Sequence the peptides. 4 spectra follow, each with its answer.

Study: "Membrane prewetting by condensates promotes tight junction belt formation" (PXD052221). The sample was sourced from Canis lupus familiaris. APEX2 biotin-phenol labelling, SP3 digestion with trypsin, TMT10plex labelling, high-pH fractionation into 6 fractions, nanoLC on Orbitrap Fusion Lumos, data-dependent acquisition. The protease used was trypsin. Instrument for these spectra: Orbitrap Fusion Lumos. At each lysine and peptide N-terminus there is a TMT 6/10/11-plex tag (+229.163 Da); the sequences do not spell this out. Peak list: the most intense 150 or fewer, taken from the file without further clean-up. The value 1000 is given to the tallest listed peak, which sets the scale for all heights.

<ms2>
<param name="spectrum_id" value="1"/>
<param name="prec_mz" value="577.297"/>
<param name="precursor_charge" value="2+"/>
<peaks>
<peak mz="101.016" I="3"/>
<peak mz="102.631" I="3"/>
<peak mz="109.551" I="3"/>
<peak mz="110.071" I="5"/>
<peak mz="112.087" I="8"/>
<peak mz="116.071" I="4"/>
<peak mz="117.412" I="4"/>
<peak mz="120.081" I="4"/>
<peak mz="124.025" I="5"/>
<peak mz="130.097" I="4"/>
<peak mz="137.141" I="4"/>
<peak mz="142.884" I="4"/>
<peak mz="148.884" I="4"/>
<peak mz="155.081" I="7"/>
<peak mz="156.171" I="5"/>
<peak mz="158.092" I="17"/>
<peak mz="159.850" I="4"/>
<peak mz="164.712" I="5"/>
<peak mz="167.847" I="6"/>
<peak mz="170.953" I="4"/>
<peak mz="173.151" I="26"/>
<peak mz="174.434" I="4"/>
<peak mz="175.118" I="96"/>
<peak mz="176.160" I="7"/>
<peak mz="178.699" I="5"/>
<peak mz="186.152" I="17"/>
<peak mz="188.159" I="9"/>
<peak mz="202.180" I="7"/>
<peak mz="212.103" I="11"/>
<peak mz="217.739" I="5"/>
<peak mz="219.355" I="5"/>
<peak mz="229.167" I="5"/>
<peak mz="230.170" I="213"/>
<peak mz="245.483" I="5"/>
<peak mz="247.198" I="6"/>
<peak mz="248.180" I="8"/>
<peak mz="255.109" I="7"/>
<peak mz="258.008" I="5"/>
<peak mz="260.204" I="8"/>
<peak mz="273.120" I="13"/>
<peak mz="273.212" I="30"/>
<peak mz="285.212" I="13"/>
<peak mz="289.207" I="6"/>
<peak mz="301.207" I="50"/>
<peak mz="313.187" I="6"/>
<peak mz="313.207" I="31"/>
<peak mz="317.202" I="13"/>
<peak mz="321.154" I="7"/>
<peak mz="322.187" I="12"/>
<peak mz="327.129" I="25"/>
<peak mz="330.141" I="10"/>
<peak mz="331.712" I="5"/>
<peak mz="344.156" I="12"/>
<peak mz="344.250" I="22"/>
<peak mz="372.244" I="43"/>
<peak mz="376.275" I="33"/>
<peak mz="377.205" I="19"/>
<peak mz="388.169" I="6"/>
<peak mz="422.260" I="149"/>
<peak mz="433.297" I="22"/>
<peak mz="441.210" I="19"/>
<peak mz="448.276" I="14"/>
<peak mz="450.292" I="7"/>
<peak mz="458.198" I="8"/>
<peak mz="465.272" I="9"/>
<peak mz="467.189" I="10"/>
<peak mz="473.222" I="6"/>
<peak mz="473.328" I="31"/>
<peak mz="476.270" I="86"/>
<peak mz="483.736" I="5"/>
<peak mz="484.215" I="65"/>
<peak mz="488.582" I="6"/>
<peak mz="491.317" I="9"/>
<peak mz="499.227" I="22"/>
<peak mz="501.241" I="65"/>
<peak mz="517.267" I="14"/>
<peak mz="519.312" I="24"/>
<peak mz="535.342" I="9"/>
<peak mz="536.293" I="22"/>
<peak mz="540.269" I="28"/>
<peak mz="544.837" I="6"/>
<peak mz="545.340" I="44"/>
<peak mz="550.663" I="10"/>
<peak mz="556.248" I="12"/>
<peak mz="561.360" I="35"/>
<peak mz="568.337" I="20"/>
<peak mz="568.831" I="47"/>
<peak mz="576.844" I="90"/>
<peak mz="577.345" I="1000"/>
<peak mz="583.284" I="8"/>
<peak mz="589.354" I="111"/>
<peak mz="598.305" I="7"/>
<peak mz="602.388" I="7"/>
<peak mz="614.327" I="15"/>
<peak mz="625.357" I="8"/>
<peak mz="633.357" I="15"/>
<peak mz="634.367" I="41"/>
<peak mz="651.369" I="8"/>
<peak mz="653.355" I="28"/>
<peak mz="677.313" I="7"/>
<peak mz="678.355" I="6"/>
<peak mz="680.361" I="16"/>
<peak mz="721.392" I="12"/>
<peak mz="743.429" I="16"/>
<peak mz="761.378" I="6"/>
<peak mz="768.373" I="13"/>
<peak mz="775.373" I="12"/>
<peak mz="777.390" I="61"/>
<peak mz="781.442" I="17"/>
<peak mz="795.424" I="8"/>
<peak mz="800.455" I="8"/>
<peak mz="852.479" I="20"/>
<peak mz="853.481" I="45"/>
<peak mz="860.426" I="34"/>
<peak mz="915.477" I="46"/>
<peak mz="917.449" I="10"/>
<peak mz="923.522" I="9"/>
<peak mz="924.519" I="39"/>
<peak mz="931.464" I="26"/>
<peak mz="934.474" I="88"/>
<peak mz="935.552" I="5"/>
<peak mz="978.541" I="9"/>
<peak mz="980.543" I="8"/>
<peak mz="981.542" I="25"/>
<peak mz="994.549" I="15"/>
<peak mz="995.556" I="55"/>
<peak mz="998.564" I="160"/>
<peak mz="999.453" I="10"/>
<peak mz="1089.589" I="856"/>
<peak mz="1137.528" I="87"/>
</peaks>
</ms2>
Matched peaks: immonium R-NH3 at 112.087, y1-NH3+ at 158.092, y1+ at 175.118, tag ion at 230.170, y2-NH3+ at 273.120, y3-NH3+ at 330.141, b1+ at 377.205, b2-CH4SO+ at 476.270, y5-NH3+ at 484.215, y5+ at 501.241, b2+ at 540.269, b3-CH4SO+ at 589.354, y6+ at 614.327, a3+ at 625.357, b3+ at 653.355, b5-CH4SO+ at 743.429, y7+ at 777.390, b6-CH4SO+ at 800.455, b7-CH4SO+ at 915.477
Best candidate: M(ox)YIPGGDR
Reliability: 90%
Not ruled out: n/a
Molecular formula: C47[13C]4H81N12[15N]O15S | Explained intensity: 19%

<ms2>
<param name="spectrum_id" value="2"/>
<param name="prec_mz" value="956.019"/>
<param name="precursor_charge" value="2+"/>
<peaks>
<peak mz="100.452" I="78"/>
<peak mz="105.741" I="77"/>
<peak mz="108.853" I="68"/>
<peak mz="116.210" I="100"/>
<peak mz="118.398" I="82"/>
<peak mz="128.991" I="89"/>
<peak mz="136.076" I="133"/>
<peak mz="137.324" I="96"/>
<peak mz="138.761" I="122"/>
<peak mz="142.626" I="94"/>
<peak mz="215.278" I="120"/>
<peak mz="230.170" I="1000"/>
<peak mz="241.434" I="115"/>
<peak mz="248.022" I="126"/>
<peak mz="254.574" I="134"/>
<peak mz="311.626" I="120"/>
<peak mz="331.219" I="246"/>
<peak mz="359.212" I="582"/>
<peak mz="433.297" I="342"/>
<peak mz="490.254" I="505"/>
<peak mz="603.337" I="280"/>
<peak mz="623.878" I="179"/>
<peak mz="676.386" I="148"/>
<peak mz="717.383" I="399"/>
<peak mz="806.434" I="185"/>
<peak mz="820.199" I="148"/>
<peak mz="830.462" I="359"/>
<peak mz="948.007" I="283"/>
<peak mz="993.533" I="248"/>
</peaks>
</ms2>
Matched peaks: immonium Y at 136.076, tag ion at 230.170, a1+ at 331.219, b1+ at 359.212, y2+ at 433.297, b2+ at 490.254, b3+ at 603.337, y4+ at 676.386, b4+ at 717.383, b5+ at 830.462, b6+ at 993.533
Best candidate: EMLNLYIENEGK
Reliability: 99%
Not ruled out: n/a
Molecular formula: C79[13C]8H141N17[15N]2O26S | Explained intensity: 66%

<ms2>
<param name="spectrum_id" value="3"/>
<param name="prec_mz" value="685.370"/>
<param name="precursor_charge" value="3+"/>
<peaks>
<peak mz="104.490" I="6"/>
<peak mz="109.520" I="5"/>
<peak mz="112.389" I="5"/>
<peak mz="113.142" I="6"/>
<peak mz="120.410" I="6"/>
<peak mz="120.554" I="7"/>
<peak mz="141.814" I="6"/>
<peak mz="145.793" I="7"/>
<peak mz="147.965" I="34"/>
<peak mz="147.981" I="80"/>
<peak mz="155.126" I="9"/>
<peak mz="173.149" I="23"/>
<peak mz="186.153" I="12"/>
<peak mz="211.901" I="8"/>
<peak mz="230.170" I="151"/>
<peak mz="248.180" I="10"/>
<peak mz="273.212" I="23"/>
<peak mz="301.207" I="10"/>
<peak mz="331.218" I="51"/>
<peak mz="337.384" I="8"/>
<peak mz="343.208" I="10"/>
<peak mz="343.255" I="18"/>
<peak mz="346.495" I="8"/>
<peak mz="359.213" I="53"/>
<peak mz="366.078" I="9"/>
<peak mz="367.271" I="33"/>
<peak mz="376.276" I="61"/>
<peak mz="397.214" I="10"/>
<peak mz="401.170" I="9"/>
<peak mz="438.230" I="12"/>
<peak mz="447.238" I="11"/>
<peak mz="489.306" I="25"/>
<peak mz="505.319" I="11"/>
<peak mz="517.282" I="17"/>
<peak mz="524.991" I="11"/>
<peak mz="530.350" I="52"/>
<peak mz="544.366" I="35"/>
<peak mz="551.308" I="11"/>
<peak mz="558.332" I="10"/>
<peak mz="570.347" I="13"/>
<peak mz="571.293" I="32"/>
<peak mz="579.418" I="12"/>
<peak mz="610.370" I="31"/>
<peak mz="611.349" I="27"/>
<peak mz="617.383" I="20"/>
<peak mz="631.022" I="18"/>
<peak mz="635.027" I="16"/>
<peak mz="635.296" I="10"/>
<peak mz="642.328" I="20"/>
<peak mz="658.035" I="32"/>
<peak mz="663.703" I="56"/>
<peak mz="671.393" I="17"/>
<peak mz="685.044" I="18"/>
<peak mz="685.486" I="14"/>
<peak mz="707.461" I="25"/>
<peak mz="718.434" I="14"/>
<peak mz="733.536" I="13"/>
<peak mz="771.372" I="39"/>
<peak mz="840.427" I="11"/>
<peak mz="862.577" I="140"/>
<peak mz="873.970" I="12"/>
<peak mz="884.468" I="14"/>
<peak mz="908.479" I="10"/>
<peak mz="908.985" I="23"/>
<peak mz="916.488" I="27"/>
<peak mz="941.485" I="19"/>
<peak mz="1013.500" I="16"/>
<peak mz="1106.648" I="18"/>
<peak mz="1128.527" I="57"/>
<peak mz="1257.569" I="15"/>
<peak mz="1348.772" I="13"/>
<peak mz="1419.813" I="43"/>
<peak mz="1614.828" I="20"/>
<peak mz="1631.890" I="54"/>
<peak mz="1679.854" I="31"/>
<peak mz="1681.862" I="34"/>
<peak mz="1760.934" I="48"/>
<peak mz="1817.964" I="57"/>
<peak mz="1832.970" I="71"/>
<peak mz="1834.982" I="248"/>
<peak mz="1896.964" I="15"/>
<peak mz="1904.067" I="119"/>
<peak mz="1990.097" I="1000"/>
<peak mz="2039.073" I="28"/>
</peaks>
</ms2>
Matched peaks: tag ion at 230.170, a1+ at 331.218, b1+ at 359.213, y2++ at 367.271, y1+ at 376.276, y4++ at 489.306, b3-CH4SO+ at 571.293, y6++ at 610.370, b3+ at 635.296, b4-CH4SO+ at 642.328, y2+ at 733.536, b5-CH4SO+ at 771.372, y3+ at 862.577, b7-CH4SO+ at 1013.500, y5+ at 1106.648, b8-CH4SO+ at 1128.527, b9-CH4SO+ at 1257.569, y7+ at 1348.772, y8+ at 1419.813, b10-CH4SO+ at 1614.828, y10-CH4SO+ at 1631.890
Best candidate: EM(ox)EAELEDEKK
Reliability: 90%
Not ruled out: n/a
Molecular formula: C79[13C]12H151N16[15N]3O31S | Explained intensity: 26%

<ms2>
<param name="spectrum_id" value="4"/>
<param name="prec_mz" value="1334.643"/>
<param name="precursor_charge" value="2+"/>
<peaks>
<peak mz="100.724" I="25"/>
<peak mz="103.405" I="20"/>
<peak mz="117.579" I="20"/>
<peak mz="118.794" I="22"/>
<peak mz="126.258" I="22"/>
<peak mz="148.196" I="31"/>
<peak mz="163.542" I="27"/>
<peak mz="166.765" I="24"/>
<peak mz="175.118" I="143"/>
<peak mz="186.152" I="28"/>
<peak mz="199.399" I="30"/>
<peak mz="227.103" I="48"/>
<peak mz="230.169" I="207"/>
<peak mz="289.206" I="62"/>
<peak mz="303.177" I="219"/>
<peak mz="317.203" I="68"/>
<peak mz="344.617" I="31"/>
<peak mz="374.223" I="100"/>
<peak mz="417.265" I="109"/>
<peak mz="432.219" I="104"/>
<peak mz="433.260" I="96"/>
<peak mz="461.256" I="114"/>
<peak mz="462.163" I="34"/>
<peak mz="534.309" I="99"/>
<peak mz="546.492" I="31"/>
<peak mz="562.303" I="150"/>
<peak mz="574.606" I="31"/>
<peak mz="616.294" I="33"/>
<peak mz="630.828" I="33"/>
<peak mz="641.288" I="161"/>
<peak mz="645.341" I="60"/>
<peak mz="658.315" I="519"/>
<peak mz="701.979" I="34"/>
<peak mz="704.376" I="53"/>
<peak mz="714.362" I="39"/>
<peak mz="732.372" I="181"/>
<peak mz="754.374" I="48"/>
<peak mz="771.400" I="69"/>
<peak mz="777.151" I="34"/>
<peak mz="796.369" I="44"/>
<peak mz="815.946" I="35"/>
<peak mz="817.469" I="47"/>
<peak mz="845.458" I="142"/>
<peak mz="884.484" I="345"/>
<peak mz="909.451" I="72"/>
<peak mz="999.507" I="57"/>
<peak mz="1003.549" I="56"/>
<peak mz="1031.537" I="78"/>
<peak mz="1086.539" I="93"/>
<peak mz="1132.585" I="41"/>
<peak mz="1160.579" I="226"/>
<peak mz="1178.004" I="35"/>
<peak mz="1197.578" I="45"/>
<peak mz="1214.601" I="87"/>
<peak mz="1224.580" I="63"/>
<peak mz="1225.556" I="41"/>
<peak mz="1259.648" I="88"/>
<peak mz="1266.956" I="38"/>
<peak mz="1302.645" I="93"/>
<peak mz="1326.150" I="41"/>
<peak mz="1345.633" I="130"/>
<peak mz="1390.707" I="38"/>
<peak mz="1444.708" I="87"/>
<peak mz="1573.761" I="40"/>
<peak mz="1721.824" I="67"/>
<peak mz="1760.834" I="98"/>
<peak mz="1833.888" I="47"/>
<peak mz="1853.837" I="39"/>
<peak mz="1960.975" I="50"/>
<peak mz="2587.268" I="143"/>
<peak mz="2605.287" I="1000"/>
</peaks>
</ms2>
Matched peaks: y1+ at 175.118, internal-PE at 227.103, tag ion at 230.169, a1+ at 289.206, y2+ at 303.177, b1+ at 317.203, b2+ at 374.223, y3+ at 432.219, a3+ at 433.260, b3+ at 461.256, internal-MQSD at 462.163, a4+ at 534.309, b4+ at 562.303, y5-NH3+ at 641.288, b5-CH4SO+ at 645.341, y5+ at 658.315, b6-CH4SO+ at 732.372, y6-NH3+ at 754.374, y6+ at 771.400, b6+ at 796.369, b7-CH4SO+ at 845.458, y7+ at 884.484, b7+ at 909.451, y8+ at 999.507, b8-CH4SO+ at 1031.537, y9+ at 1086.539, b9-CH4SO+ at 1160.579, y10-NH3+ at 1197.578, y10+ at 1214.601, b9+ at 1224.580, b10-CH4SO+ at 1259.648, precursor-CH4SO++ at 1302.645, y11+ at 1345.633, y12+ at 1444.708, y13+ at 1573.761, b15-CH4SO+ at 1833.888
Best candidate: SGSTM(ox)SLWEVMQSDLIPEEQR
Reliability: 99%
Not ruled out: n/a
Molecular formula: C110[13C]4H183N28[15N]O40S2 | Explained intensity: 63%